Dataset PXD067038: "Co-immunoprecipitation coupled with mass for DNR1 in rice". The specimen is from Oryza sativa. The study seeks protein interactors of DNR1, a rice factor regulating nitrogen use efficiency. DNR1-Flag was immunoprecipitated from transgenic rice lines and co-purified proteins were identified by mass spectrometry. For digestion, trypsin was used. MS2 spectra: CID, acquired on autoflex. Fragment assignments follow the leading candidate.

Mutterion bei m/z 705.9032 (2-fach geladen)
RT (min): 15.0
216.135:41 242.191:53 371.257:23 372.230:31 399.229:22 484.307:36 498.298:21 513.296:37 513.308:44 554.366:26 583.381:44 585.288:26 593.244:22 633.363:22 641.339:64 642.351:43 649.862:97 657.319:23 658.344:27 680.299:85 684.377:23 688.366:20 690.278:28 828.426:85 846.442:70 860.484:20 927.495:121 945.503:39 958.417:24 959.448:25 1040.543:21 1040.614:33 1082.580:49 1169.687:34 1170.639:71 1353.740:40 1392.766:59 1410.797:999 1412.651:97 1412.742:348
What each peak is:
| m/z | ion |
|---|---|
| 216.135 | y2 |
| 242.191 | b2 |
| 399.229 | y4-NH3 |
| 484.307 | b4 |
| 513.308 | y5 |
| 583.381 | b5 |
| 642.351 | y6 |
| 828.426 | y7 |
| 927.495 | y8 |
| 1082.580 | b9 |
| 1410.797 | p |
Sequences that fit: {"IKEIVWEPSIS(-18.01)K": "60%", "IKEIVWEPS(-18.01)ISK": "5%"}